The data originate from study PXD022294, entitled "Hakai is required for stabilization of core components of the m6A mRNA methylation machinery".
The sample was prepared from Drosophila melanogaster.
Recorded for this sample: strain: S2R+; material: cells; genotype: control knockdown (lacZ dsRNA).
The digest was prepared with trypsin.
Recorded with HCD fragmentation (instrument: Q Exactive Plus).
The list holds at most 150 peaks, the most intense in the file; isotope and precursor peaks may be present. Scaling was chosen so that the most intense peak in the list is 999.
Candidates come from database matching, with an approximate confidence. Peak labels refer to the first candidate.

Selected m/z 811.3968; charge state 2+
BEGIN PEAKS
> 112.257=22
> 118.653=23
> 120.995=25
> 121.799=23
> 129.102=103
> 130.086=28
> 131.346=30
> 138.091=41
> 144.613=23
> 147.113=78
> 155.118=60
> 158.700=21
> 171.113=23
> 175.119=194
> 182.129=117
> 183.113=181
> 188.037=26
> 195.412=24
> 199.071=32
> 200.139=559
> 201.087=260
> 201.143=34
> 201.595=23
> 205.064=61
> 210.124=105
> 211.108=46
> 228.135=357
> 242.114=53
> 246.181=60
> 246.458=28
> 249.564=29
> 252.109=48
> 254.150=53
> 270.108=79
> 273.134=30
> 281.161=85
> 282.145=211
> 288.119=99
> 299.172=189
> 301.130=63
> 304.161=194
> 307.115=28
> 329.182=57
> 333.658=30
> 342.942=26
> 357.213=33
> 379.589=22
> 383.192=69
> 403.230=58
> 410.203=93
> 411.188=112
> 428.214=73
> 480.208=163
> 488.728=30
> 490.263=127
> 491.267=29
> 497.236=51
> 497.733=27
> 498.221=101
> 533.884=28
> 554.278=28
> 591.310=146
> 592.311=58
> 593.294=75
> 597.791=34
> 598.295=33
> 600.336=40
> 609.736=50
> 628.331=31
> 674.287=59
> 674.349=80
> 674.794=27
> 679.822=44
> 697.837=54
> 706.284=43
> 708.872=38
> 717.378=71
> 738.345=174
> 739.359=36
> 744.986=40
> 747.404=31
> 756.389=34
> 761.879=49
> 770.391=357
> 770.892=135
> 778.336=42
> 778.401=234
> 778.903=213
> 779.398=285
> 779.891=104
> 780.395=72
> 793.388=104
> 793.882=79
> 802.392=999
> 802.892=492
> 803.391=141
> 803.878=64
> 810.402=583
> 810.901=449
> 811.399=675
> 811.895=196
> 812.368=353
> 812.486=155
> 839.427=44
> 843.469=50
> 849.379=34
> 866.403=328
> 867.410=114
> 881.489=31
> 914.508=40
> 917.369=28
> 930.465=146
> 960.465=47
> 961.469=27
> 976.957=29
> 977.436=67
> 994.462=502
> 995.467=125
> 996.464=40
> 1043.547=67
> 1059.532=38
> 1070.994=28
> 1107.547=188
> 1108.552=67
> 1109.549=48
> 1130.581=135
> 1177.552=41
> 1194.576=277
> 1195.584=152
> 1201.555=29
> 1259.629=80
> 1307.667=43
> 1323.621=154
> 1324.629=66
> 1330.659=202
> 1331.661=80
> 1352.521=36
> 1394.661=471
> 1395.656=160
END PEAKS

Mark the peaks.
y1+ (175.119) | y2+ (304.161) | y3+ (403.230) | y4+ (490.263) | y5+ (591.310) | y6+ (738.345) | y7+ (866.403) | y8+ (994.462) | y9+ (1107.547) | y9++ (554.278) | y10+ (1194.576) | y10++ (597.791) | y11+ (1323.621) | y12+ (1394.661) | y12++ (697.837) | b2+ (228.135) | b3+ (299.172) | b4+ (428.214) | b6+ (628.331) | b7+ (756.389) | y6-CH4SO+ (674.349) | y7-NH3+ (849.379) | y8-CH4SO+ (930.465) | y8-NH3+ (977.436) | y8-H2O++ (488.728) | y9-CH4SO+ (1043.547) | y10-CH4SO+ (1130.581) | y10-NH3+ (1177.552) | y11-CH4SO+ (1259.629) | y12-CH4SO+ (1330.659) | b2-H2O+ (210.124) | b2-NH3+ (211.108) | b3-H2O+ (281.161) | b3-NH3+ (282.145) | b4-H2O+ (410.203) | b4-NH3+ (411.188) | b5-H2O+ (497.236) | b5-NH3+ (498.221) | b7-NH3+ (739.359) | b11-H2O+ (1201.555) | a2+ (200.139) | a6+ (600.336) | p-CH4SO++ (779.398) | p-H2O++ (802.392) | p++ (811.399) | int. VA (171.113) | int. AE (201.087) | int. AES-H2O (270.108) | int. AES (288.119) | int. SLQ (329.182) | a2+ isotope (201.143) | y4+ isotope (491.267) | y5+ isotope (592.311) | y10++ isotope (598.295) | p-H2O++ isotope (802.892) | p-H2O++ 2nd isotope (803.391) | p++ isotope (811.895) | y7+ isotope (867.410) | y8+ isotope (995.467) | y8+ 2nd isotope (996.464) | y9+ isotope (1108.552) | y9+ 2nd isotope (1109.549) | y10+ isotope (1195.584) | y11+ isotope (1324.629) | y12-CH4SO+ isotope (1331.661) | y12+ isotope (1395.656)

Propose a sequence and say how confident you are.
QVAESLQQM(+15.99)TSVER
Assignment confidence: confident, 99%

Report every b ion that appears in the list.
b2, b3, b4, b6 and b7.

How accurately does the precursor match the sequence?
The calculated m/z is 811.3961, so the error is +0.8 ppm.

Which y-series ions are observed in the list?
y1, y2, y3, y4, y5, y6, y7, y8, y9, y10, y11 and y12.